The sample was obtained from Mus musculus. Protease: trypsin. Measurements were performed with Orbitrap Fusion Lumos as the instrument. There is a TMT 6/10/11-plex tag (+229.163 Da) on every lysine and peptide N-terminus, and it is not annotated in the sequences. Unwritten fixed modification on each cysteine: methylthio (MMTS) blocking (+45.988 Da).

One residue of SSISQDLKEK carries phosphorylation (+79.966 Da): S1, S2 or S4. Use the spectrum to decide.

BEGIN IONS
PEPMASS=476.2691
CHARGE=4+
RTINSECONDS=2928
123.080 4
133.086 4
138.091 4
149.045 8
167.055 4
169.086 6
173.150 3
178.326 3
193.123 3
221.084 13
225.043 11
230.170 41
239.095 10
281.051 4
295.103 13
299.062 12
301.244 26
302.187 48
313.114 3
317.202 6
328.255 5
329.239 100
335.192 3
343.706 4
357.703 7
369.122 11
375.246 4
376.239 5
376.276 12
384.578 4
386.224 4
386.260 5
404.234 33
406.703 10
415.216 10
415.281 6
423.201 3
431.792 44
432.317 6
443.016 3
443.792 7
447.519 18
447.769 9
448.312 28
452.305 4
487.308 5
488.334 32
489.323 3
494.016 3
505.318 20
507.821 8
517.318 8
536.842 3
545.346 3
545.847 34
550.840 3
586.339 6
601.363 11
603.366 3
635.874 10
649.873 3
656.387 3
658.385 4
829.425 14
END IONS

S4, not S2, is consistent with b(2) at 404.234 and b(3) at 517.318. A fit to b(1) at 317.202, b(2) at 404.234 and b(3) at 517.318 is obtained with S4 and not with S1. Modified at S4: SSIS(+79.97)QDLKEK.

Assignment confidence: 99%
Peaks accounted for:
230.17	intact tag
317.20	b(1)
376.24	a(2)
376.28	y(1)
386.22	b(2)-H2O
404.23	b(2)
431.79	y(3)^2
487.31	y(2)-H2O
488.33	y(4)^2
489.32	a(3)
505.32	y(2)
517.32	b(3)
536.84	y(5)-H2O^2
545.85	y(5)^2
586.34	b(4)-H3PO4
601.36	y(6)-NH3^2
829.43	b(6)-H3PO4